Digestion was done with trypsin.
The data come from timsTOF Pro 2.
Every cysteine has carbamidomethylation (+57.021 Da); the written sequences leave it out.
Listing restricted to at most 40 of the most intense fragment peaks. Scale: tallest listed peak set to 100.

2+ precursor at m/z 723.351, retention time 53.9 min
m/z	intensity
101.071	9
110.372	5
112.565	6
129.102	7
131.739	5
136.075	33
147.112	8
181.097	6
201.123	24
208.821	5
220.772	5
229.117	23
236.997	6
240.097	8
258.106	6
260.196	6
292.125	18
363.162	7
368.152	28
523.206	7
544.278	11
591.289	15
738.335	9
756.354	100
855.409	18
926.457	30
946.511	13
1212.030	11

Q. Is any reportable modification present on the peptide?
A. None to report.

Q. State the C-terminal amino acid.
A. Residue: lysine (K).

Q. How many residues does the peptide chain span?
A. Its length is 12 residues.

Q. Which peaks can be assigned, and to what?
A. 147.112: y1+ +K, 544.278: y4+ +FYS, 756.354: y6+ +PD, 926.457: y8+ +AV, 229.117: b2+ +VE, 129.102: y1-H2O+, 201.123: a2+, 101.071: imm Q, 136.075: imm Y

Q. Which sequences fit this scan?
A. VEYQAVPDFYSK (prob. 99%)

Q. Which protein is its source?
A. Uncharacterized protein (GSPATT00028726001, A0BGM4), residues 67 to 78 (shared; other genes: 2).

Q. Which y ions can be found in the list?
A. y1, y4, y6 and y8.

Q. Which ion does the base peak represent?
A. The ion observed at m/z 756.354 is y6+. It represents the last 6 residues (PDFYSK), charge 1+.

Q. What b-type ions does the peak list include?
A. b2.